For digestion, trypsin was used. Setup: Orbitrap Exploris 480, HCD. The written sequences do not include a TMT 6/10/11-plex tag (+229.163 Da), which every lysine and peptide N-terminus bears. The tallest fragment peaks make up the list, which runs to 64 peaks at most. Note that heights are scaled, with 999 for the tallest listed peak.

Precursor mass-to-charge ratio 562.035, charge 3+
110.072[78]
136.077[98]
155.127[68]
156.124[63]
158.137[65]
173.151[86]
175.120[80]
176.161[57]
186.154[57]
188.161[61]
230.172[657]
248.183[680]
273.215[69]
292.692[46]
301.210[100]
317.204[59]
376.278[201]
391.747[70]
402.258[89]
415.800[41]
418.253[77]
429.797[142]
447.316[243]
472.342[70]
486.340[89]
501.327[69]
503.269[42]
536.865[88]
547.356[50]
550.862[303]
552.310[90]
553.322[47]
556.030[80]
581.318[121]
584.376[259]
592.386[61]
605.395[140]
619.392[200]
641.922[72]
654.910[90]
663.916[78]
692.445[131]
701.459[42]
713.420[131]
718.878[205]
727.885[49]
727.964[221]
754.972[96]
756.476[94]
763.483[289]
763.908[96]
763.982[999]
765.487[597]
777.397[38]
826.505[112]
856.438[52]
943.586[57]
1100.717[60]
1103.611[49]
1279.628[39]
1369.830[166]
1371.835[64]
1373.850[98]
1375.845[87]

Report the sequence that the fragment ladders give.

Precursor record: m/z 562.035 | charge 3+ | neutral mass 1683.083 Da.

Stepping through the y ions from the C-terminus, beginning from water plus a proton (19.018):
y1 376.278: +357.260 = K(+229.16)
y2 447.316: +71.038 = A
y3 584.376: +137.060 = H
y4 713.420: +129.044 = E
y5 826.505: +113.085 = L/I
Delta mass, final y ion to intact peptide (MH+): 857.59 = a gap of unknown composition

With a proton (1.007) as the starting point, the b ladder from the N-terminus reads:
b1 301.210: +300.203 = A with the terminal +229.16
b2 402.258: +101.048 = T
b3 501.327: +99.069 = V
b? 1100.717: +599.390 = a gap of unknown composition
From the end of the b ladder to the whole peptide (MH+, less water): 565.36 = a gap of unknown composition

Across the two ladders, b 501.327 to the complement of y 826.505: 357.27 = K(+229.16)

Sequence matched: ATVKLEHAK (theoretical mass 1683.065 Da). The steps do not tell L from I, so the letters chosen there are not shown by the ladders.

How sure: 99%
Ion assignments:
* 110.07 = imm H
* 230.17 = cleaved tag
* 273.22 = a1
* 292.69 = y3^2+
* 301.21 = b1
* 376.28 = y1
* 402.26 = b2
* 429.80 = b4^2+
* 447.32 = y2
* 486.34 = b5^2+
* 501.33 = b3
* 550.86 = b6^2+
* 556.03 = parent-H2O^3+
* 584.38 = y3
* 592.39 = y6^2+
* 619.39 = b7^2+
* 641.92 = y7^2+
* 654.91 = b8^2+
* 692.45 = y8^2+
* 713.42 = y4
* 826.51 = y5
* 1100.72 = b6